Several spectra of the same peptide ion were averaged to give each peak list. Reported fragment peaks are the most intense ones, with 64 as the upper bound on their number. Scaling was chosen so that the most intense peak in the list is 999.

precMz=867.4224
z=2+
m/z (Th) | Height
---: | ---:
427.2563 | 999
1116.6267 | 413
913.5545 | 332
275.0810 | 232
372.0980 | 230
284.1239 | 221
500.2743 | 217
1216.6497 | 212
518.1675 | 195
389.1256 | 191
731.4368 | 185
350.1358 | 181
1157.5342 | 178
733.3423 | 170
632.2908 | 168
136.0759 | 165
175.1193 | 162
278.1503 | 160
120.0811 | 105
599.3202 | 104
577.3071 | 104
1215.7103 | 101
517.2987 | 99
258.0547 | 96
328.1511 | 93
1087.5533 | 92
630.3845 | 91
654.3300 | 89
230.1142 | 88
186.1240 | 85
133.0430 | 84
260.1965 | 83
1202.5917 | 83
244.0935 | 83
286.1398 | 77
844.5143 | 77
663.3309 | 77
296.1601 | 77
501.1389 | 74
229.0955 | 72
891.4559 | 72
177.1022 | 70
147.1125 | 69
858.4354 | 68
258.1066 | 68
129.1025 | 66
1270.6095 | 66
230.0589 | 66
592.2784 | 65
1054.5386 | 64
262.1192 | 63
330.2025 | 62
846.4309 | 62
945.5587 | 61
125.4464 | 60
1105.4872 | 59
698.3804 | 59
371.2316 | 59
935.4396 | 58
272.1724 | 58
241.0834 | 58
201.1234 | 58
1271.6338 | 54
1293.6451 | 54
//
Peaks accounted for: 147.1125 is y1 | 260.1965 is y2 | 517.2987 is y4 | 630.3845 is y5 | 731.4368 is y6 | 844.5143 is y7 | 945.5587 is y8 | 275.0810 is b2 | 389.1256 is b3 | 518.1675 is b4 | 129.1025 is y1-H2O | 371.2316 is y3-NH3 | 500.2743 is y4-NH3 | 258.0547 is b2-NH3 | 372.0980 is b3-NH3 | 501.1389 is b4-NH3 | 133.0430 is a1 | 286.1398 is internal-EVG
Interpretation: C[Carbamidomethyl]NNEVGN[Deamidated]TLTLEQLK, probability 0.98
Modifications: carbamidomethylation on C1 and deamidation on N7
Elemental formula: C71H120N20O28S
Monoisotopic mass: 1732.8302 Da
Matched intensity: 27%
Bond coverage: 10 of 14
Protein match: NAD-dependent dihydropyrimidine dehydrogenase subunit PreT (preT, P76440)
Order taken from the database: C1-N2, V5-N7, E12-Q13

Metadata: Taxonomy: Escherichia coli. Which fragmentation method? HCD.